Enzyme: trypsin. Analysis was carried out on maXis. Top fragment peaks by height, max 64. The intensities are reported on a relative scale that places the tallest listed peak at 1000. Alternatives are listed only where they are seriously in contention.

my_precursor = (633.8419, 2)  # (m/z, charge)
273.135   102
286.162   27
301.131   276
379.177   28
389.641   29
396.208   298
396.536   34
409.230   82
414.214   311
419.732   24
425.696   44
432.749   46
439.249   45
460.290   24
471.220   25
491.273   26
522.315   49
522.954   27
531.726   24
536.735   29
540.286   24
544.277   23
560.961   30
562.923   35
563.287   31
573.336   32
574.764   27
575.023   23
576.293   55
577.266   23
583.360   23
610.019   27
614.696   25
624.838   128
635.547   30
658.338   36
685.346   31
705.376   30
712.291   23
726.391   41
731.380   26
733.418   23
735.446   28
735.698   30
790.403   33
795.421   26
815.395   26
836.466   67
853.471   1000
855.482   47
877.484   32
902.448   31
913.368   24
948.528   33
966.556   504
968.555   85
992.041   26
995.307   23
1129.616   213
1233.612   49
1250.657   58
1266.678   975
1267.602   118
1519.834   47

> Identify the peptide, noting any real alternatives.
HYLPFSLPHR - 0.99

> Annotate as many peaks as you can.
409.230 -> y3 | 522.315 -> y4 | 853.471 -> y7 | 966.556 -> y8 | 1129.616 -> y9 | 301.131 -> b2 | 414.214 -> b3 | 658.338 -> b5 | 396.208 -> b3-H2O | 273.135 -> a2 | 624.838 -> precursor-H2O 2+ | 1266.678 -> precursor

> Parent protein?
Clusterin (CLU, P10909), residues 205 to 214.